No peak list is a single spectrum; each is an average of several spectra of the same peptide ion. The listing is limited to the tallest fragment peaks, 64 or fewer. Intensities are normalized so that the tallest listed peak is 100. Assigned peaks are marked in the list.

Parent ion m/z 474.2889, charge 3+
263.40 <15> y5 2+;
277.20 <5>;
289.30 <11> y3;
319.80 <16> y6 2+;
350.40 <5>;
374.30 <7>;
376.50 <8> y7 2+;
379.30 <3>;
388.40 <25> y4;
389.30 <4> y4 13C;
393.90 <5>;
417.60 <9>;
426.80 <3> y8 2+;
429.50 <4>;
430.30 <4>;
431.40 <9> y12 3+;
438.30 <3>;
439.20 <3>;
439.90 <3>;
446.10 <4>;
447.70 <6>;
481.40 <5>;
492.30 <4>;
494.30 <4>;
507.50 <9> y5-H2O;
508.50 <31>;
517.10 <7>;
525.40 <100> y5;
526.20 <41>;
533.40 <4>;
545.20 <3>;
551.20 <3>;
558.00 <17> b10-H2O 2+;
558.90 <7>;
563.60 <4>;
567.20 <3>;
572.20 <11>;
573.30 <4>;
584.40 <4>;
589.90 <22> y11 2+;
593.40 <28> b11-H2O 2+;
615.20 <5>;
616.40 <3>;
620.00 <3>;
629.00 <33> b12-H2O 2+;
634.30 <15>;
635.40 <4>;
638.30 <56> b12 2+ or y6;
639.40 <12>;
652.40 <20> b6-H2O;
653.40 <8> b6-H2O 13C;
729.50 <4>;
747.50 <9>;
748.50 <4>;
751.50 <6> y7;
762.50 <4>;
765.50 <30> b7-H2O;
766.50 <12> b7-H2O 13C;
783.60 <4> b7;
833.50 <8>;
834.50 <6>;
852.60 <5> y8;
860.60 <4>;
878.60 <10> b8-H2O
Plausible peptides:
1. EIKPTTILHVAAK - 99%
Modifications: none
Intensity explained: 62%
Bond coverage: 8 of 12
Species: Escherichia coli
Stretches of unproven order: K3-T5, A11-K13

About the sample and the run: The specimen is from Escherichia coli. Fragmented using CID. Low-resolution MS/MS; allow 0.5 m/z on fragment masses.